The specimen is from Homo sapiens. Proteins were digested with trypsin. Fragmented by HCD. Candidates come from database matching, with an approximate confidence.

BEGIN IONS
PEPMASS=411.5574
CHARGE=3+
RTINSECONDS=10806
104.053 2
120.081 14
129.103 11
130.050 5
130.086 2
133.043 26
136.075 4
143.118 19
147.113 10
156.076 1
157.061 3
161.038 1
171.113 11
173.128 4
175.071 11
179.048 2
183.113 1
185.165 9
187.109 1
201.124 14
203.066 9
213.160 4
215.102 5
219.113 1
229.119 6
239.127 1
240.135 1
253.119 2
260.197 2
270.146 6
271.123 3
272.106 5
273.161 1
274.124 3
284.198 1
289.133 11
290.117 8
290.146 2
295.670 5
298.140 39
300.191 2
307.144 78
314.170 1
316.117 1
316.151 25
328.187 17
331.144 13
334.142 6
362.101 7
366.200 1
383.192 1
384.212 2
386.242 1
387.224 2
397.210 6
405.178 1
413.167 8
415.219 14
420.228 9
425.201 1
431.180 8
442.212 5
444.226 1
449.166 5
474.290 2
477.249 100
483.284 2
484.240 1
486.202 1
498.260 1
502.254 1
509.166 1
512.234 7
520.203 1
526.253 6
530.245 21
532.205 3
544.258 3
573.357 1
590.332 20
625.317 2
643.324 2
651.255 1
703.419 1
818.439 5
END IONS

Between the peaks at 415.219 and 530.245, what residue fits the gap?
With a residue mass of 115.027, aspartate (D) matches the gap of 115.026.

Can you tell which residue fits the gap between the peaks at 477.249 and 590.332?
For a gap of 113.083, the match is leucine or isoleucine (L/I), with residue mass 113.084.

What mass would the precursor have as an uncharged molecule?
1231.650 Da, the result of (m/z minus 1.00728) times 3.

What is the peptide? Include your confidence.
DSLVDIIGIC(cam)K - near certain, 99%

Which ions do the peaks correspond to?
y1 147.113; y2 307.144; y3 420.228; y4 477.249; y4++ 239.127; y5 590.332; y5++ 295.670; y6 703.419; y7 818.439; b2 203.066; b3 316.151; b4 415.219; b5 530.245; b6 643.324; y1-H2O 129.103; y1-NH3 130.086; y2-H2O 289.133; y2-NH3 290.117; b3-H2O 298.140; b4-H2O 397.210; b5-H2O 512.234; b6-H2O 625.317; a2 175.071; a4 387.224; a5 502.254; int(IG-CO) 143.118; int(IG) 171.113; int(SL-CO) 173.128; int(SL-H2O) 183.113; int(LV-CO) 185.165; int(VD-CO) 187.109; int(SL) 201.124; int(LV) 213.160; int(VD) 215.102; int(DI) 229.119; int(IC(cam)) 274.124; int(IIG) 284.198; int(SLV) 300.191; int(LVD) 328.187; int(GIC(cam)) 331.144; int(IGIC(cam)) 444.226; immonium C(cam) 133.043

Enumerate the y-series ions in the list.
y1, y2, y3, y4, y5, y6 and y7.

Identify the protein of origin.
Replication protein A 70 kDa DNA-binding subunit (RPA1, P27694), residues 314 to 324.

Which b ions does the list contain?
b2, b3, b4, b5 and b6.

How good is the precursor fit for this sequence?
Against the calculated m/z of 411.5567, the error is +1.7 ppm.